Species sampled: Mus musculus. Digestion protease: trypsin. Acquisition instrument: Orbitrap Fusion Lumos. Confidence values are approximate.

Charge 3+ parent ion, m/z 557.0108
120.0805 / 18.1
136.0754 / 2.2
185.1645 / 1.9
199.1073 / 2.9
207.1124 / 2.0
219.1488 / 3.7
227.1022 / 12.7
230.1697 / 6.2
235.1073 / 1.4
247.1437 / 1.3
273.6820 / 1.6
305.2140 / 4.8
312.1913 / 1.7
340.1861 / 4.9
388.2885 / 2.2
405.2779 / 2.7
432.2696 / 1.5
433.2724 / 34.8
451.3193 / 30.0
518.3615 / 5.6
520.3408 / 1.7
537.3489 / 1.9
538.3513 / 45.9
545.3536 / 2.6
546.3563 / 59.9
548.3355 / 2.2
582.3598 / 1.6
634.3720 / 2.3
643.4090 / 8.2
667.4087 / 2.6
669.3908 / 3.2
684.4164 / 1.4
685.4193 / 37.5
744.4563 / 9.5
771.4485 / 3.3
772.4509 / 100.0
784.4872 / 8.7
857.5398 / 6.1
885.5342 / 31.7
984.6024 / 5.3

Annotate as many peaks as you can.
451.32  y1 +K[+304.2071]
538.35  y2 +S
685.42  y3 +F
784.49  y4 +V
433.27  b1 +[+304.2071]-Q
546.36  b2 +L
643.41  b3 +P
772.45  b4 +E
885.53  b5 +I
984.60  b6 +V
520.34  y2-H2O
667.41  y3-H2O
405.28  a1
518.36  a2
744.46  a4
857.54  a5
199.11  int. PE-CO
207.11  int. FS-CO
219.15  int. VF-CO
227.10  int. PE
235.11  int. FS
247.14  int. VF
340.19  int. LPE
120.08  F immonium
305.21  cleaved tag

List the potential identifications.
[+304.2071]-QLPEIVFSK[+304.2071] (prob. 0.99)

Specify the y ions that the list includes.
y1, y2, y3 and y4.

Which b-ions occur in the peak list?
b1, b2, b3, b4, b5 and b6.